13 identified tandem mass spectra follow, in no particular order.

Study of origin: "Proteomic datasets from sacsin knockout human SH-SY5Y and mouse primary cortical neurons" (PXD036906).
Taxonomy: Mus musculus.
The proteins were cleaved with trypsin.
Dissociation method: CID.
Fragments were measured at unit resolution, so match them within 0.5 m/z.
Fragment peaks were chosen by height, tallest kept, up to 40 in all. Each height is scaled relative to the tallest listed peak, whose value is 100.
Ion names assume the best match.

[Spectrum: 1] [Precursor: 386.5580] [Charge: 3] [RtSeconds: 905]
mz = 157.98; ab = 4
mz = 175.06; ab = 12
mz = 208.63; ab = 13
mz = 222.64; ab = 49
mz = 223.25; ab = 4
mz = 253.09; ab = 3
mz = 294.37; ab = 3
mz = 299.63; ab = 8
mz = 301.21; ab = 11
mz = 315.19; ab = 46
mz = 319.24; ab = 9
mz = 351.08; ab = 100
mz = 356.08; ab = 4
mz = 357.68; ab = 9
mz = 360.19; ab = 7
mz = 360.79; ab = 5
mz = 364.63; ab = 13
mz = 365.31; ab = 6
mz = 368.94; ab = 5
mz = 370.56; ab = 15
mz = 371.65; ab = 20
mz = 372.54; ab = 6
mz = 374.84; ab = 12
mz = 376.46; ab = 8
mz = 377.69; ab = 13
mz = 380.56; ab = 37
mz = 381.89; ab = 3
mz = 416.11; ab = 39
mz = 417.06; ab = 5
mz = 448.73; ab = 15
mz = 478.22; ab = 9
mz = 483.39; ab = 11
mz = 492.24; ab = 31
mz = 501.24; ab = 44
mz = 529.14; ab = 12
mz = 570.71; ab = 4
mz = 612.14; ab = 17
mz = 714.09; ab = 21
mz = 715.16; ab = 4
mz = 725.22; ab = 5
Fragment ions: y1 +R (175.06) | y3 +GS (319.24) | y4 +P (416.11) | y4^2+ (208.63) | y5 +L (529.14) | b2^2+ +[TMT6plex]-RG (222.64) | b4^2+ +GE (315.19) | b5^2+ +L (371.65) | b7^2+ +PG (448.73) | b8^2+ +S (492.24) | y1-NH3 (157.98) | y8-H2O^2+ (377.69) | b8-H2O^2+ or b3-NH3 (483.39) | p-H2O^3+ (380.56) | y4 iso1 (417.06)
Leading candidate: [TMT6plex]-RGGELPGSR 99%
Chemical formula: C45[13C]4H85N16[15N]O15
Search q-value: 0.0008

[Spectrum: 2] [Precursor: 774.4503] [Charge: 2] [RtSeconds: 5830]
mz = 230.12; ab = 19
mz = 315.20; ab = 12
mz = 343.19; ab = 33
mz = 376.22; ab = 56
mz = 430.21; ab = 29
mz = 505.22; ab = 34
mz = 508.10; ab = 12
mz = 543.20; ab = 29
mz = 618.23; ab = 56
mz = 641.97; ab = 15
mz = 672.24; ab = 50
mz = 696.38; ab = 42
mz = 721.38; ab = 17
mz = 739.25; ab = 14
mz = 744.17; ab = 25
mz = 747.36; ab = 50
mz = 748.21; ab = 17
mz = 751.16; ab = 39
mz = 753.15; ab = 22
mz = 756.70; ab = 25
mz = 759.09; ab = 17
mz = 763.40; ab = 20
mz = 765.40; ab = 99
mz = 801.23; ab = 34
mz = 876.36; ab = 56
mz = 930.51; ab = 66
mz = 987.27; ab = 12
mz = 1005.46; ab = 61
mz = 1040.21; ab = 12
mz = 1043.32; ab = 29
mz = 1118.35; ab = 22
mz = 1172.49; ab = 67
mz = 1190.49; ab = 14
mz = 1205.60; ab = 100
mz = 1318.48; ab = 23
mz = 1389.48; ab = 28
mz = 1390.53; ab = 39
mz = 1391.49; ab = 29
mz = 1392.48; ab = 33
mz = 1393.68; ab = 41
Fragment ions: y1 +K[TMT6plex] (376.22) | y2 +E (505.22) | y3 +L (618.23) | y4 +E (747.36) | y5 +E (876.36) | y6 +E (1005.46) | y7 +I (1118.35) | y8 +S (1205.60) | b1 +[TMT6plex]-L (343.19) | b2 +S (430.21) | b3 +I (543.20) | b4 +E (672.24) | b5 +E (801.23) | b6 +E (930.51) | b8 +LE (1172.49) | a1 (315.20) | p-H2O^2+ (765.40) | y4 iso1 (748.21)
Leading candidate: [TMT6plex]-LSIEEELEK[TMT6plex] 99%
Chemical formula: C63[13C]8H120N12[15N]2O23
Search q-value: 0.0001

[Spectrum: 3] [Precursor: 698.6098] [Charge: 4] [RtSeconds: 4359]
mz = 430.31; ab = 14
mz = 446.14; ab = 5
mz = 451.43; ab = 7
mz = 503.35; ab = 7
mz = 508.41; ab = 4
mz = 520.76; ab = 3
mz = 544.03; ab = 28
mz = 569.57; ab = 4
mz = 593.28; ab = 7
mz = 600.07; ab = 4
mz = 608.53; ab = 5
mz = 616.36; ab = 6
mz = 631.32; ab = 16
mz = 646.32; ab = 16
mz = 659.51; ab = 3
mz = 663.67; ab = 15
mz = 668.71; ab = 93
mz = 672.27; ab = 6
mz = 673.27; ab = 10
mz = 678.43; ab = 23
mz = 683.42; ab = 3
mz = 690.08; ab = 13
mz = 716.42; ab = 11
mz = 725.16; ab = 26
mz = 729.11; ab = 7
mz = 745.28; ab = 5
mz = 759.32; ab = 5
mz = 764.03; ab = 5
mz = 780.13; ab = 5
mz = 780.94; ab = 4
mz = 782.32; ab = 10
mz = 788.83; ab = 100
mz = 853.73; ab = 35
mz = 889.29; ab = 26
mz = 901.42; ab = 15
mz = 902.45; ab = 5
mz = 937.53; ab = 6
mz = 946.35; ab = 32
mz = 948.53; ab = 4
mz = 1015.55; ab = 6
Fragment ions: y4 (430.31) | y6 +SE (646.32) | y7 +L (759.32) | y13^2+ (725.16) | y14^2+ +Q (788.83) | y15^2+ +E (853.73) | y16^2+ +A (889.29) | y17^2+ +N (946.35) | y17^3+ (631.32) | b3 +[TMT6plex]-TGD (503.35) | b4 +L (616.36) | b5 +G (673.27) | b7 +DI (901.42) | b8 +N (1015.55) | b9^2+ +A (544.03) | b12^2+ +EQL (729.11) | b16^2+ (948.53) | b17^3+ +H (678.43) | y12^2+ or y18^3+ (668.71) | b7 iso1 (902.45)
Leading candidate: [TMT6plex]-TGDLGDINAEQLPGREHLSEPGTR 99%
Chemical formula: C114[13C]4H192N35[15N]O42
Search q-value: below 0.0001

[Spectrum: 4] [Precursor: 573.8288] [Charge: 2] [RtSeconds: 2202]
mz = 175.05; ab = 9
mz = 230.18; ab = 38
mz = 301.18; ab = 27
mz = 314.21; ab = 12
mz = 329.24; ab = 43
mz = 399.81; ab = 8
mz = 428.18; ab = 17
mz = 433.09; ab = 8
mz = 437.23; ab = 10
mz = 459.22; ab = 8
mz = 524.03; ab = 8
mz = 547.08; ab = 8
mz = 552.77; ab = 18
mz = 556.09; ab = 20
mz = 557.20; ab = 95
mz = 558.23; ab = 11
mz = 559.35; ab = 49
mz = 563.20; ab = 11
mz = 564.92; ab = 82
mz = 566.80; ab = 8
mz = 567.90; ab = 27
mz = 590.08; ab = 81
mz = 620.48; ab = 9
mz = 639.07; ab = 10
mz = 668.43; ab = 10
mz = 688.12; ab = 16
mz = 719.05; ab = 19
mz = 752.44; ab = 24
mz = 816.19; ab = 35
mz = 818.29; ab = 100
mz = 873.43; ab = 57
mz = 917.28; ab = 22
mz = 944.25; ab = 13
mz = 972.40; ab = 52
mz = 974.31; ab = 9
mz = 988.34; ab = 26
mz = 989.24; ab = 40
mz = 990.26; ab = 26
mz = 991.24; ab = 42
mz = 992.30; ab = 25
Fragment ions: y1 +R (175.05) | y4 +QGV (459.22) | y4^2+ (230.18) | y5 +M (590.08) | y6 +E (719.05) | y7 +V (818.29) | b1 +[TMT6plex]-V (329.24) | b2 +V (428.18) | b3 +E (557.20) | b4 +M (688.12) | b5 +Q (816.19) | b6 +G (873.43) | b7 +V (972.40) | a1 (301.18) | p-H2O^2+ (564.92) | b3 iso1 (558.23)
Leading candidate: [TMT6plex]-VVEMQGVR 99%
Chemical formula: C46[13C]4H88N13[15N]O14S
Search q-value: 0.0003

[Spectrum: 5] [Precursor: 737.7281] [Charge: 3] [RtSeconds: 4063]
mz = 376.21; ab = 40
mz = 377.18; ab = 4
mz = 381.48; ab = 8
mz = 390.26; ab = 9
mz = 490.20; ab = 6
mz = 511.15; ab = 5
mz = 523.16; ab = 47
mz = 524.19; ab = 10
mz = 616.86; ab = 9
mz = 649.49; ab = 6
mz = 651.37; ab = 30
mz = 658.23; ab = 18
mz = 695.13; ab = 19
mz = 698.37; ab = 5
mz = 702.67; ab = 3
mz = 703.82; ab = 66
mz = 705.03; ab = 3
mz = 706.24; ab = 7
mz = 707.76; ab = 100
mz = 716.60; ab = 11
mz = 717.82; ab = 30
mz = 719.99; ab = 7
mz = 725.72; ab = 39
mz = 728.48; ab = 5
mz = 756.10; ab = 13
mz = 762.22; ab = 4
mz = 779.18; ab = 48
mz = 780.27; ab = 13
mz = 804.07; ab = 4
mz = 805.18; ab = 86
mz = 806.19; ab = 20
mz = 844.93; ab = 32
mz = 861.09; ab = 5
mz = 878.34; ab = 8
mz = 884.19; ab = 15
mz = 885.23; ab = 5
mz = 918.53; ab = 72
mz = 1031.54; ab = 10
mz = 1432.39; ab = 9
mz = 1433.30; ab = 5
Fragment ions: y1 +K[TMT6plex] (376.21) | y2 +F (523.16) | y3 +Q (651.37) | y4 +Q (779.18) | y4^2+ (390.26) | y5 +V (878.34) | y6^2+ +T (490.20) | y10^2+ (703.82) | b4 (706.24) | b5 +V (805.18) | b7 +PE (1031.54) | b9^2+ +NS (616.86) | b11 +TV (1432.39) | b11^2+ (716.60) | b13^2+ +QQ (844.93) | b14^2+ +F (918.53) | y4-NH3 (762.22) | b6-H2O (884.19) | b10-H2O^2+ (658.23) | b11-H2O^2+ (707.76) | y10-H2O^2+ or y10-NH3^2+ (695.13) | y1 iso1 (377.18) | y2 iso1 (524.19) | y4 iso1 (780.27) | b5 iso1 (806.19) | b6-H2O iso1 (885.23) | b11 iso1 (1433.30)
Leading candidate: [TMT6plex]-EEFAVPENSTVQQFK[TMT6plex] 99%
Chemical formula: C94[13C]8H157N21[15N]2O31
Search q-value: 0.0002

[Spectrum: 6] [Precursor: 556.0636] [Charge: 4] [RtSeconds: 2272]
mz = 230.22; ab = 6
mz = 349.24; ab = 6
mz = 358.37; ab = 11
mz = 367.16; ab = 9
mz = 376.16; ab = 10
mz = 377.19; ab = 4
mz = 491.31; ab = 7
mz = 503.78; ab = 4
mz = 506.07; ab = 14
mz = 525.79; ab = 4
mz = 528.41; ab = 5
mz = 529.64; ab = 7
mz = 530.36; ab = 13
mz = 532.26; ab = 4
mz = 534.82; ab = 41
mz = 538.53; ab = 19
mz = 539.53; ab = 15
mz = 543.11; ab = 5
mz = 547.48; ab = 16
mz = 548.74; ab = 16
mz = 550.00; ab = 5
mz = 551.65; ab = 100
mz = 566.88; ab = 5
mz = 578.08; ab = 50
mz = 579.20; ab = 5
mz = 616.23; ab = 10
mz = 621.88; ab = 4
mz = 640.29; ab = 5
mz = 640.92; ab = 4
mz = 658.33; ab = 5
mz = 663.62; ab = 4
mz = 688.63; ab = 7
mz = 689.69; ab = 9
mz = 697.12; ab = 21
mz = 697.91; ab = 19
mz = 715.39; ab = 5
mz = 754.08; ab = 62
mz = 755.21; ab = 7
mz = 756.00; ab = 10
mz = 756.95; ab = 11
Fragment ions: y1 +K[TMT6plex] (376.16) | y2 +D (491.31) | y3 +S (578.08) | y4 +H (715.39) | b6^2+ (538.53) | b7^2+ +G (566.88) | b8^2+ +F (640.29) | b10^2+ +NL (754.08) | b11^3+ +H (548.74) | b13^3+ or a2 (616.23) | b9^2+ or y4-H2O (697.12) | p-H2O^4+ (551.65) | y3 iso1 (579.20)
Leading candidate: [TMT6plex]-K[TMT6plex]GPNGYGFNLHSDK[TMT6plex] 99%
Chemical formula: C92[13C]12H160N23[15N]3O27
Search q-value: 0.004

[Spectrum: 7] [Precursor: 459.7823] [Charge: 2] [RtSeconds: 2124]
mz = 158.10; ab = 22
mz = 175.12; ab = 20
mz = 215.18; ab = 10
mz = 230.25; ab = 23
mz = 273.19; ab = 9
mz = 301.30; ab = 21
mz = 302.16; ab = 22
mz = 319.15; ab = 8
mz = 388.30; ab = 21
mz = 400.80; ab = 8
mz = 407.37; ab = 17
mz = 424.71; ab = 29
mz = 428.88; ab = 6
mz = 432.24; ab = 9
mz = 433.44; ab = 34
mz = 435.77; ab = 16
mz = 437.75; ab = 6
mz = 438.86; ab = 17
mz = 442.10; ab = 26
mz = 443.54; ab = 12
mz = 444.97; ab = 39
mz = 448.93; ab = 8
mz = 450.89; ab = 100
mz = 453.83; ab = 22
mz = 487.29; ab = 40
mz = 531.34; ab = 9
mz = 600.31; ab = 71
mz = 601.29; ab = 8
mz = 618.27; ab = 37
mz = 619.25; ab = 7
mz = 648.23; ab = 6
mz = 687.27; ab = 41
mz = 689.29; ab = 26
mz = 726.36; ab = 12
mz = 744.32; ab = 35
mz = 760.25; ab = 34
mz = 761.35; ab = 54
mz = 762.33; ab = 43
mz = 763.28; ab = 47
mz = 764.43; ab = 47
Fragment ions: y1 +R (175.12) | y3 +SG (319.15) | y4 +L (432.24) | y5 +V (531.34) | y6 +S (618.27) | b1 +[TMT6plex]-A (301.30) | b2 +S (388.30) | b3 +V (487.29) | b4 +L (600.31) | b5 +S (687.27) | b6 +G (744.32) | y1-NH3 (158.10) | y3-NH3 (302.16) | b6-H2O (726.36) | a1 (273.19) | p-H2O^2+ (450.89) | b4 iso1 (601.29) | y6 iso1 (619.25)
Leading candidate: [TMT6plex]-ASVLSGR 99%
Chemical formula: C36[13C]4H72N11[15N]O12
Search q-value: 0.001

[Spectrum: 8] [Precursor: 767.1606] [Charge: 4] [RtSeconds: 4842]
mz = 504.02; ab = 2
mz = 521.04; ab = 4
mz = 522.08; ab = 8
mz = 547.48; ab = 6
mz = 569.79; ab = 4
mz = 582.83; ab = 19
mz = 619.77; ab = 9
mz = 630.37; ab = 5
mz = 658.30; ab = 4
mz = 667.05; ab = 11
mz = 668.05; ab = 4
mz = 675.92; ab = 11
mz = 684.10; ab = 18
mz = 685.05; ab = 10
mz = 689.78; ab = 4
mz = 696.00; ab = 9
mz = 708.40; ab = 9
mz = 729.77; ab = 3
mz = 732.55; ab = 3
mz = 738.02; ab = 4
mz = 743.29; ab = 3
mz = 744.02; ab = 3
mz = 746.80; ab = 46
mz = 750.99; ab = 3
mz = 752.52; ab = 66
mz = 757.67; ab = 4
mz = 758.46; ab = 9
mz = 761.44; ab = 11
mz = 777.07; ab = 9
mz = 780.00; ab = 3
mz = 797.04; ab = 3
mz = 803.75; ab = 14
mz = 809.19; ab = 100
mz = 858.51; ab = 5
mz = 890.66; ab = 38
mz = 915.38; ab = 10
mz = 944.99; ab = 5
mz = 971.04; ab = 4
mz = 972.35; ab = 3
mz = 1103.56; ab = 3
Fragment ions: y5 (658.30) | y13^2+ (777.07) | y14^2+ +Y (858.51) | y15^2+ +L (915.38) | b4 (732.55) | b8^2+ (569.79) | b9^2+ +V (619.77) | b10^2+ +L (675.92) | b19^3+ (803.75)
Leading candidate: [TMT6plex]-RFQAEGGYVLYPQIGDRLDLLC[Carbamidomethyl]PR 90%
Chemical formula: C135[13C]4H218N37[15N]O38S
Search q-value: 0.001

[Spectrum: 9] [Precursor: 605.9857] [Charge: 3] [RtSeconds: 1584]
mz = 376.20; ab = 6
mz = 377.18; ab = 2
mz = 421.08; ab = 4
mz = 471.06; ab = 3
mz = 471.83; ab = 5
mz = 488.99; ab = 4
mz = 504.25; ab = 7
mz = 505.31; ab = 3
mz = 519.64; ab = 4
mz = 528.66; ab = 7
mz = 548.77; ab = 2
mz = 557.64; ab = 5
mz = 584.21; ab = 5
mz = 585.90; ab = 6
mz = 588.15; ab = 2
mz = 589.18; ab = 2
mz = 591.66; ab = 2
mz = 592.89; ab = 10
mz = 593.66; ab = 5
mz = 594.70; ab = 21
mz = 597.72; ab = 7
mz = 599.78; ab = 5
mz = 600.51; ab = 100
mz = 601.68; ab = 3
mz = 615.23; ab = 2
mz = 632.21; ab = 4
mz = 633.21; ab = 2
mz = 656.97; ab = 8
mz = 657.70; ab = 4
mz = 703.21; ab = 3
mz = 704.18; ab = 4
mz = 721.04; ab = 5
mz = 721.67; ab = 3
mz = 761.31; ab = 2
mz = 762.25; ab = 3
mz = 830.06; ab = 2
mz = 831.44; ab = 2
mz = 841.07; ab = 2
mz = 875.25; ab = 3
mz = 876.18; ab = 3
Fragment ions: y1 +K[TMT6plex] (376.20) | y2 +Q (504.25) | y3 +Q (632.21) | y4 +E (761.31) | y5 +N (875.25) | b3 +[TMT6plex]-NIM (588.15) | b4 +D (703.21) | b8^2+ (592.89) | y1 iso1 (377.18) | y2 iso1 (505.31) | y3 iso1 (633.21)
Leading candidate: [TMT6plex]-NIMDHTNEQQK[TMT6plex] 99%
Chemical formula: C70[13C]8H128N20[15N]2O25S
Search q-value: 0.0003

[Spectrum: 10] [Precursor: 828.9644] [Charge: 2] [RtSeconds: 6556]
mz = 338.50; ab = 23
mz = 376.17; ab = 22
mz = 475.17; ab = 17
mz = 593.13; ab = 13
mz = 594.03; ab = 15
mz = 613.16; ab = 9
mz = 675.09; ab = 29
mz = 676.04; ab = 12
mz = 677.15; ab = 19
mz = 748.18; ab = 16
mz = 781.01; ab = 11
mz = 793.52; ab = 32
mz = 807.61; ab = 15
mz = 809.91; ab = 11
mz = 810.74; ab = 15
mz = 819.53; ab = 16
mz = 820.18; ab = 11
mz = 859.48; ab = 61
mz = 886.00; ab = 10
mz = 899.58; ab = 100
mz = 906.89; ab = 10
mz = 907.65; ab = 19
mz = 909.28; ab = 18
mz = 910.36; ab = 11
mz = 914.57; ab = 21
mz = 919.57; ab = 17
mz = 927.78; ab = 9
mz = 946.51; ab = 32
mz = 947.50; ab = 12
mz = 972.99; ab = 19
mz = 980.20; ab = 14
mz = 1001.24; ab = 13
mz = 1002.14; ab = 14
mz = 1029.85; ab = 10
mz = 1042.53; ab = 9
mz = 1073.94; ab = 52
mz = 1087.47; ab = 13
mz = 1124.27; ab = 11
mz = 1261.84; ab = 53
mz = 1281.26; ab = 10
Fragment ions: y1 +K[TMT6plex] (376.17) | y4 +GML (677.15) | y5 +A (748.18) | b7 (909.28) | b8 +A (980.20) | b11 +GML (1281.26) | b7 iso1 (910.36)
Leading candidate: [TMT6plex]-FSMGSAVAGMLK[TMT6plex] 90%
Chemical formula: C68[13C]8H127N15[15N]2O19S2
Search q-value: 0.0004

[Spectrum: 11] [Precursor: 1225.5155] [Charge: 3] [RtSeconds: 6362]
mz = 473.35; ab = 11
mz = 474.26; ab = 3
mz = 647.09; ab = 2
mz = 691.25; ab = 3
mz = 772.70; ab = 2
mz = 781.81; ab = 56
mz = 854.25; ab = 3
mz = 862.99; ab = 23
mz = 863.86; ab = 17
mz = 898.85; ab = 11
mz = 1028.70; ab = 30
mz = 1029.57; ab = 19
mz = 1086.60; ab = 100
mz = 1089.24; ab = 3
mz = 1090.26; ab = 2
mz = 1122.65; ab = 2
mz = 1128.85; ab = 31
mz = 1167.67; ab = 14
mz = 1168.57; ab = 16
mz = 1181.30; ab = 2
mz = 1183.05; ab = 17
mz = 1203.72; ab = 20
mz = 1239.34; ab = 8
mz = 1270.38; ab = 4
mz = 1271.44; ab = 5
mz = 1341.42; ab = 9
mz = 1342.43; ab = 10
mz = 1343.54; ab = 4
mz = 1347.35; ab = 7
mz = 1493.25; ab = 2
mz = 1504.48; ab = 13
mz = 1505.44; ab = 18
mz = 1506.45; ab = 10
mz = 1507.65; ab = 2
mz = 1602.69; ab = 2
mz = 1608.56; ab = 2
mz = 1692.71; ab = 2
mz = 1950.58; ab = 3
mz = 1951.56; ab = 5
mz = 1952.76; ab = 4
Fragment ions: y2 +PK[TMT6plex] (473.35) | y9^2+ (647.09) | y12^2+ +PGD (781.81) | y13^2+ +Y (862.99) | y14^2+ +A (898.85) | y16^2+ +PY (1028.70) | y18^2+ +YD (1167.67) | b6 (691.25) | b7 +Y (854.25) | b11 (1270.38) | b12 +A (1341.42) | b13 +Y (1504.48) | b17 (1950.58) | b10-H2O (1181.30) | b21-H2O^2+ (1183.05) | y2 iso1 (474.26)
Leading candidate: [Acetyl]-SYPADDYESEAAYDPYAYPGDYDMHTGDPK[TMT6plex] 90%
Chemical formula: C161[13C]4H221N34[15N]O59S
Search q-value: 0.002

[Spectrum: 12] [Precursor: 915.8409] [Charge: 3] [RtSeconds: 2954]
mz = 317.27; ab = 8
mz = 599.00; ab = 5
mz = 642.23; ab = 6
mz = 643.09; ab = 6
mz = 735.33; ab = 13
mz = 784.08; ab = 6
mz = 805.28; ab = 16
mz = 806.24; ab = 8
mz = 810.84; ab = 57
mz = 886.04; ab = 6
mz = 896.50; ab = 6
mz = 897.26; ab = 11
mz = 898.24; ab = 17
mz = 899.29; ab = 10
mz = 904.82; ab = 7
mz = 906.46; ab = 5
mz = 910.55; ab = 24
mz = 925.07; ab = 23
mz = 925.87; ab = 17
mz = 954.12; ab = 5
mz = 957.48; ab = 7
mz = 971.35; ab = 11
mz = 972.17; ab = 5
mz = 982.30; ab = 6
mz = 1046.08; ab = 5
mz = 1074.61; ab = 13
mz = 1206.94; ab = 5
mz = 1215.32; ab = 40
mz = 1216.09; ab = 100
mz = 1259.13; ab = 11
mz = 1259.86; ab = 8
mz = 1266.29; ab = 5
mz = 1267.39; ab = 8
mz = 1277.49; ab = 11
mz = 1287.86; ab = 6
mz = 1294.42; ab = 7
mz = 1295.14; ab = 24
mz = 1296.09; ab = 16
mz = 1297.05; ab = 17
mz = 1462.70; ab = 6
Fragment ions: y8 (805.28) | y12^2+ (642.23) | y14^2+ +GQ (735.33) | y17^2+ +PLL (896.50) | y18^2+ +G (925.07) | y24^2+ (1215.32) | y24^3+ (810.84) | b1 +[TMT6plex]-S (317.27) | b4 +PGQ (599.00) | b6 +GQ (784.08) | b7 +L (897.26) | b11 (1277.49) | b13 +GQ (1462.70) | b17^2+ (971.35) | y8 iso1 (806.24)
Leading candidate: [TMT6plex]-SPGQGQLGPLLGQPQPRPPPQGGPR 90%
Chemical formula: C118[13C]4H198N37[15N]O34
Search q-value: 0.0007

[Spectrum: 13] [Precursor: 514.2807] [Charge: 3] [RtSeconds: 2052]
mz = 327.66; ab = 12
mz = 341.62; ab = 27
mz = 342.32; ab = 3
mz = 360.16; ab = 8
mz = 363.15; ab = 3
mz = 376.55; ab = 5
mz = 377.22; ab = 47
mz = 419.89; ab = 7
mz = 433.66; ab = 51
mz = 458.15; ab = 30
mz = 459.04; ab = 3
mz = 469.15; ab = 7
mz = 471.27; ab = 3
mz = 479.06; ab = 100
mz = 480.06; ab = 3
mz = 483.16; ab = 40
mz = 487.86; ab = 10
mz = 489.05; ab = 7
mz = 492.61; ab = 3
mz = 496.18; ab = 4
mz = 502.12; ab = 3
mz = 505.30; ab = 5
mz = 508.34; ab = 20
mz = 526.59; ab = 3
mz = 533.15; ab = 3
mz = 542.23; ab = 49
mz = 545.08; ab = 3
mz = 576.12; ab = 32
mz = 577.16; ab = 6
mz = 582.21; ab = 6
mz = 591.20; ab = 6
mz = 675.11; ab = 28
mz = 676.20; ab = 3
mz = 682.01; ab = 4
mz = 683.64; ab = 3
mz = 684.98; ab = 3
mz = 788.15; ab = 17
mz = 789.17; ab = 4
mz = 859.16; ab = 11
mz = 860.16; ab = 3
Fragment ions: y3 +GQR (360.16) | y5 +SE (576.12) | y6 +V (675.11) | y7 +L (788.15) | y8 +A (859.16) | y10^2+ +SH (542.23) | b2 +[TMT6plex]-LD (458.15) | b3 +S (545.08) | b4^2+ +H (341.62) | b5^2+ +A (377.22) | b6^2+ +L (433.66) | b7^2+ +V (483.16) | b8^2+ +S (526.59) | b11^2+ +EGQ (683.64) | p-H2O^3+ (508.34) | b2 iso1 (459.04) | y5 iso1 (577.16) | y6 iso1 (676.20) | y7 iso1 (789.17) | y8 iso1 (860.16)
Leading candidate: [TMT6plex]-LDSHALVSEGQR 99%
Chemical formula: C62[13C]4H110N19[15N]O22
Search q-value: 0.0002